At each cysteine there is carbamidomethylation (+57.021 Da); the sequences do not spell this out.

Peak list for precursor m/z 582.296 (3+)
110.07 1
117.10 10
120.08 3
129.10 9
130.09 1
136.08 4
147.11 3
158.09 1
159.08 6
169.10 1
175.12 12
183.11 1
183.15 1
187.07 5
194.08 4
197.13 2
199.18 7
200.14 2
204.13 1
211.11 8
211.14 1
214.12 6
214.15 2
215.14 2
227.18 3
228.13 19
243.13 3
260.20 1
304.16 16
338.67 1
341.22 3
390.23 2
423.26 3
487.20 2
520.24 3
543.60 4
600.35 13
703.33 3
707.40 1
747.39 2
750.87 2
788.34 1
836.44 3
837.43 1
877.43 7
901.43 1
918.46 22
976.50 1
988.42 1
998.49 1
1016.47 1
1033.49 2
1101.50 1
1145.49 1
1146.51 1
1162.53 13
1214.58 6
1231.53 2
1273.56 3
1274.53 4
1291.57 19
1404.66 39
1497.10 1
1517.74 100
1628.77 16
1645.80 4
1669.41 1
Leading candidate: VQLIEEDLERSEER
Confidence: confident
Other candidates: none close
Modifications: none; Intensity explained: 70%; Bond coverage: 11 of 13; From protein: Tropomyosin-1 (408414, A0A7M7GLV1); Protein positions: 92-105; Taxon: Apis mellifera; Residues the ladder does not order: L8-E9, S11-E12
Marked peaks: 158.09 -> y1-NH3, 175.12 -> y1, 199.18 -> int LI-CO, 200.14 -> a2, 211.11 -> b2-NH3, 215.14 -> int IE-CO, 227.18 -> int LI, 228.13 -> b2, 243.13 -> int IE, 304.16 -> y2, 338.67 -> y5²⁺, 341.22 -> b3, 487.20 -> int IEED, 520.24 -> y4, 901.43 -> y7-NH3, 918.46 -> y7, 1033.49 -> y8, 1162.53 -> y9, 1273.56 -> y10-H2O, 1291.57 -> y10, 1404.66 -> y11, 1517.74 -> y12, 1628.77 -> y13-NH3, 1645.80 -> y13

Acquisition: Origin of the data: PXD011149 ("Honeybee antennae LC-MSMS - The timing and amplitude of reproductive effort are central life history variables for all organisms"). The sample was obtained from Apis mellifera. The proteins underwent trypsin digestion. Data acquired on Q Exactive.